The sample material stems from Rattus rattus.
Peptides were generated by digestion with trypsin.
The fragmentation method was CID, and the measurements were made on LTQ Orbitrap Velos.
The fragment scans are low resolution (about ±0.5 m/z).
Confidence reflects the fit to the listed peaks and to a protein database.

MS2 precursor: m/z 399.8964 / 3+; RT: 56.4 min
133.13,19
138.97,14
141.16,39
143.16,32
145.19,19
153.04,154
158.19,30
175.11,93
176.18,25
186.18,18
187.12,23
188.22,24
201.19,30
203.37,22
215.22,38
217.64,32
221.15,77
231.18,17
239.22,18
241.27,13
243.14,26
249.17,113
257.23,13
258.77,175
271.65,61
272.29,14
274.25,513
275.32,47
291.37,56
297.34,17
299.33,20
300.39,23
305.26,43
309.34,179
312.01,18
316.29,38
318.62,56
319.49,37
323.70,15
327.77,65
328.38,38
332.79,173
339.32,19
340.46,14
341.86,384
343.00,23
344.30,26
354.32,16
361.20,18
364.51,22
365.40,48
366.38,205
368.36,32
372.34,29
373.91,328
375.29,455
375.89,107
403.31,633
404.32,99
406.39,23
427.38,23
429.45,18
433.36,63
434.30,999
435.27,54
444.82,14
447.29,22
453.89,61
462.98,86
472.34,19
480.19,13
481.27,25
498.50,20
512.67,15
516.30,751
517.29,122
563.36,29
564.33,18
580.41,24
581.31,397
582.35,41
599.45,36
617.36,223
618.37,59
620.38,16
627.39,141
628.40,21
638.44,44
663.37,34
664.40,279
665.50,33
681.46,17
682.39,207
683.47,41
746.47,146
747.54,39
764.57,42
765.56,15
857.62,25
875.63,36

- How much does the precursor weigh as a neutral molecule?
  It comes to 1196.667 Da, via (m/z − 1.00728) × 3.

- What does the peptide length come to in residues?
  7 residues in total.

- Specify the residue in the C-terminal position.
  Arginine (R).

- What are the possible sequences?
  (itraq8)-EFTLEVR
Estimated probability: 99%

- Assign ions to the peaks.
  y1 at 175.11, y4^2 at 258.77, y2 at 274.25, y5^2 at 309.34, b3^2 at 341.86, y6-H2O^2 at 373.91, y3 at 403.31, y3 13C at 404.32, b1 at 434.30, b1 13C at 435.27, b5^2 at 462.98, y4 at 516.30, y4 13C at 517.29, b2-H2O at 563.36, b2 at 581.31, b2 13C at 582.35, y5 at 617.36, y5 13C at 618.37, b3-H2O at 664.40, b3-H2O 13C at 665.50, b3 at 682.39, b3 13C at 683.47, y6-H2O at 746.47, y6-H2O 13C at 747.54

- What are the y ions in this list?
  y1, y2, y3, y4 and y5.

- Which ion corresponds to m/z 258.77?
  m/z 258.77 corresponds to y4^2, i.e. the last 4 residues (LEVR), charge 2+.

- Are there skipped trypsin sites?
  No.